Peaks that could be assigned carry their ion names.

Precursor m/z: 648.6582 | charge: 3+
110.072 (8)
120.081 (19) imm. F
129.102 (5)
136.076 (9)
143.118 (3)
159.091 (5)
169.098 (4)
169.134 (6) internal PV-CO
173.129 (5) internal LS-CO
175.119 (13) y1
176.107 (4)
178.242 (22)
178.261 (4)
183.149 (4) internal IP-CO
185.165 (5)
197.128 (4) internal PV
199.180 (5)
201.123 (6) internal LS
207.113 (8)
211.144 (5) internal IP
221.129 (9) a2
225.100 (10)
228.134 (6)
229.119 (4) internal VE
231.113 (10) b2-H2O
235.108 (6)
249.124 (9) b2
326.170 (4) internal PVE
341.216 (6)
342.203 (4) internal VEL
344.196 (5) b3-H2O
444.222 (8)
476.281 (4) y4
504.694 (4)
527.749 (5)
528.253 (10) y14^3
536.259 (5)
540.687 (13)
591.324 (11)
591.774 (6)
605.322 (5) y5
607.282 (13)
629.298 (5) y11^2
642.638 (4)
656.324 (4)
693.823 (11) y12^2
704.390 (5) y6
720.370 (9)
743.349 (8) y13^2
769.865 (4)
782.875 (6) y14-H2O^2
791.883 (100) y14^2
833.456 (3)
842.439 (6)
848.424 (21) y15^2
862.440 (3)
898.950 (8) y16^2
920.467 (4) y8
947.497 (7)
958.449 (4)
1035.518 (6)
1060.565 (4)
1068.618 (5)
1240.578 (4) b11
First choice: FTIPVELSDTDVETVTR, carrying a sodium ion in place of a proton (+21.982 Da) at an undetermined site
Probability: 90%
Observed mass: 1942.953 Da

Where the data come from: This sample is of Moorella thermoacetica ATCC 39073 origin. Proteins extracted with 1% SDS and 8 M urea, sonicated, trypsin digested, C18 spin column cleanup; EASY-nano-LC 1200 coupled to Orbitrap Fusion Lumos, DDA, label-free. Experimental condition: strain: ATCC 39073. Proteolysis was carried out with trypsin. The peptide ions were fragmented by HCD; the mass spectrometer was Orbitrap Fusion Lumos.